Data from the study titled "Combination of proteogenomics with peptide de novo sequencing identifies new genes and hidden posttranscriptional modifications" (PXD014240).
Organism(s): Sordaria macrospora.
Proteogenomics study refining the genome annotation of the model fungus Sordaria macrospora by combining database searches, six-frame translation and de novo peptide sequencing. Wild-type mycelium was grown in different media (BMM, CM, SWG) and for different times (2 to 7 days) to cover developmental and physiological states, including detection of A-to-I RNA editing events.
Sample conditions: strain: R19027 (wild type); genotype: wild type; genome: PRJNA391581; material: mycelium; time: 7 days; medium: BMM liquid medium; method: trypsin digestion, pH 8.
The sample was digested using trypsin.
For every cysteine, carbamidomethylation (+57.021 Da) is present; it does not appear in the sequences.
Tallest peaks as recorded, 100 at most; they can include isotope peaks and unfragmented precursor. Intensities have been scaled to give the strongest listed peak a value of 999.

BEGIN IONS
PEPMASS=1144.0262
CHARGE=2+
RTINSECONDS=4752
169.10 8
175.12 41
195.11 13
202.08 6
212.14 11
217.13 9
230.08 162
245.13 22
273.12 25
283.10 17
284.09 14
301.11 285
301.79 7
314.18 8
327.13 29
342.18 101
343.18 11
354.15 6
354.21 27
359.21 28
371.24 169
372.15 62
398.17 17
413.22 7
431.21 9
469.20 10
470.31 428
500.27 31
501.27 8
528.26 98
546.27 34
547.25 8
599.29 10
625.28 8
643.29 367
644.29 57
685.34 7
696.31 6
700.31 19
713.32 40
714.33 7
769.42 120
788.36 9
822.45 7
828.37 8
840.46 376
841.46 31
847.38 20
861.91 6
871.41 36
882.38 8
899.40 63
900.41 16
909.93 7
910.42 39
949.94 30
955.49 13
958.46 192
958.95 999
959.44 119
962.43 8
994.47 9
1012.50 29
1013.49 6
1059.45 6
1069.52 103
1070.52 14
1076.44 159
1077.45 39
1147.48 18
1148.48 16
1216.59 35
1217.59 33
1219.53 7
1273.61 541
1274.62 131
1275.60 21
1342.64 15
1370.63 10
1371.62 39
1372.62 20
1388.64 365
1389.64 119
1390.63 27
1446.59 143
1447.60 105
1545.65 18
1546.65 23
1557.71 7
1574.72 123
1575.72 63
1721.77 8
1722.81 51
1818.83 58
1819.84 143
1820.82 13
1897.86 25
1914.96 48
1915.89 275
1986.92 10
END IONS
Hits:
1. NDAAPPFWN(deam)GFGGDAPSDVPVR (99%)
Modifications: deamidation on N9
Molecular formula: C103H143N27O33
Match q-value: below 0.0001
What each peak is:
| m/z | ion |
|---|---|
| 175.12 | y1 |
| 371.24 | y3 |
| 470.31 | y4 |
| 769.42 | y7 |
| 840.46 | y8 |
| 955.49 | y9 |
| 1012.50 | y10 |
| 1069.52 | y11 |
| 1216.59 | y12 |
| 1273.61 | y13 |
| 1388.64 | y14 |
| 1574.72 | y15 |
| 1818.83 | y17 |
| 909.93 | y17^2+ |
| 1915.89 | y18 |
| 1986.92 | y19 |
| 230.08 | b2 |
| 301.11 | b3 |
| 372.15 | b4 |
| 469.20 | b5 |
| 713.32 | b7 |
| 899.40 | b8 |
| 354.21 | y3-NH3 |
| 1370.63 | y14-H2O |
| 1371.62 | y14-NH3 |
| 1557.71 | y15-NH3 |
| 949.94 | y18-NH3^2+ |
| 283.10 | b3-H2O |
| 284.09 | b3-NH3 |
| 882.38 | b8-NH3 |
| 202.08 | a2 |
| 273.12 | a3 |
| 871.41 | a8 |
| 169.10 | int. AP |
| 195.11 | int. PP |
| 217.13 | int. PF-CO |
| 245.13 | int. PF |
| 342.18 | int. PPF |
| 413.22 | int. APPF |
| 431.21 | int. PFW |
| 528.26 | int. PPFW |
| 643.29 | int. PPFWN(deam) |
| 700.31 | int. PPFWN(deam)G |
| 343.18 | int. PPF iso1 |
| 644.29 | int. PPFWN(deam) iso1 |
| 714.33 | b7 iso1 |
| 841.46 | y8 iso1 |
| 900.41 | b8 iso1 |
| 1070.52 | y11 iso1 |
| 1274.62 | y13 iso1 |
| 1389.64 | y14 iso1 |
| 1575.72 | y15 iso1 |